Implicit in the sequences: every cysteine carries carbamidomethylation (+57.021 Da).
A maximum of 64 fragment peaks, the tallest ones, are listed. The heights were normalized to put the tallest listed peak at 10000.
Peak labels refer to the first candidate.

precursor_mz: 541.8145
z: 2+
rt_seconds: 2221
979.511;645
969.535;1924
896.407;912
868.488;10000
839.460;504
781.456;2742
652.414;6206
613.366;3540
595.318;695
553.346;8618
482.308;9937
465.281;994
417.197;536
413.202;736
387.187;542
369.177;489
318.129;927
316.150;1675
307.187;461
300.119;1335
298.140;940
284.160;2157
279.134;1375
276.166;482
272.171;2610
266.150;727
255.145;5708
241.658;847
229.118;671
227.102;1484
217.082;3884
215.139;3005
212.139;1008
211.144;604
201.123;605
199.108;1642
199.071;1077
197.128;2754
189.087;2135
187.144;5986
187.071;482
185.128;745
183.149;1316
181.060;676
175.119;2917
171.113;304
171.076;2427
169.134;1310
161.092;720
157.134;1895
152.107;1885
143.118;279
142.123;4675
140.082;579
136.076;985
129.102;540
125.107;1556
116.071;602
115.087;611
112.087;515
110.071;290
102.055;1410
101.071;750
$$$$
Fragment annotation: {"175.119": "y1", "272.171": "y2", "482.308": "y4", "553.346": "y5", "652.414": "y6", "781.456": "y7", "868.488": "y8", "969.535": "y9", "215.139": "b2", "255.145": "y2-NH3", "465.281": "y4-NH3", "197.128": "b2-H2O", "284.160": "b3-H2O", "413.202": "b4-H2O", "187.144": "a2", "143.118": "int VA-CO", "161.092": "int TS-CO", "171.076": "int TS-H2O", "171.113": "int VA", "183.149": "int PL-CO", "189.087": "int TS", "199.071": "int SE-H2O", "201.123": "int EV-CO", "211.144": "int PL", "217.082": "int SE", "229.118": "int EV", "298.140": "int SEV-H2O", "300.119": "int TSE-H2O", "316.150": "int SEV", "318.129": "int TSE", "387.187": "int SEVA", "417.197": "int TSEV", "102.055": "imm. E", "112.087": "imm. R-NH3"}
Plausible peptides:
* LTSEVAPLPR (0.99)
Modifications: none | Chemical formula: C48H83N13O15 | Theoretical neutral mass: 1081.6132 Da | Error: +1.2 ppm | Backbone bonds with an ion: 8 of 9 | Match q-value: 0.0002 | Observed mass: 1081.614 Da | Order taken from the database: P7-L8

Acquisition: The sample was sourced from Synechococcus elongatus PCC 7942 = FACHB-805. The study examines how thylakoid membranes and photosynthetic complexes are formed in the cyanobacterium Synechococcus elongatus PCC 7942. Thylakoid biogenesis was modulated by light: cultures were grown 14 days under growth light or high light, then the high-light culture was moved to low light for 5 days. Thylakoid membrane proteomes were compared across these stages by label-free quantification. Experimental condition: strain: PCC 7942; material: isolated thylakoid membranes; genotype: wild type; medium: BG11; treatment: growth light (40 µmol photons m-2 s-1); time: 14 days. Digest: trypsin. The experiment used Q Exactive as its mass spectrometer.